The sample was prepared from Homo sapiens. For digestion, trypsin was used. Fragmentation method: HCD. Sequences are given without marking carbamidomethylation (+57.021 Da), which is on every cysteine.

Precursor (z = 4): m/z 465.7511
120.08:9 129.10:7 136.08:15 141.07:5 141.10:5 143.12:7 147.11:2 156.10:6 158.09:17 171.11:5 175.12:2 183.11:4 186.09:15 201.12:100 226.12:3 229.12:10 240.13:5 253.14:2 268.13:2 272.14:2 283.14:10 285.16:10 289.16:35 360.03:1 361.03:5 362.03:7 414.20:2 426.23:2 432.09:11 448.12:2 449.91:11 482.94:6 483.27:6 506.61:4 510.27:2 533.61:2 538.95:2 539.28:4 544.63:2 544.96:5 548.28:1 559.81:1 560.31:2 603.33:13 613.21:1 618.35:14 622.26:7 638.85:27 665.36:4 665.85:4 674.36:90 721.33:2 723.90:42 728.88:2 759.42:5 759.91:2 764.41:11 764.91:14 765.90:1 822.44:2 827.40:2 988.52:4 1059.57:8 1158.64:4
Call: DINAVAASLRKVSMDNR (prob. 99%)
Mods: none
Molecular formula: C76H134N26O26S
Explained intensity: 70%
Backbone bonds with an ion: 11 of 16
Precursor neutral mass: 1858.975 Da
Order not shown by the fragments: D1-I2, L9-K11, S13-D15
Assignments:
ion	m/z
internal AV-CO	143.12
y1-NH3	158.09
internal AV	171.11
y1	175.12
internal NA	186.09
a2	201.12
b2	229.12
y2-NH3	272.14
internal NAV	285.16
y2	289.16
b4	414.20
y11^3	426.23
y12^3	449.91
y13^3	482.94
y13^3 iso1	483.27
y14^3	506.61
y15^3	544.63
y9^2	559.81
y9^2 iso1	560.31
y10^2	603.33
y5	622.26
y11^2	638.85
y12-H2O^2	665.36
y12-NH3^2	665.85
y12^2	674.36
y6	721.33
y13^2	723.90
y14^2	759.42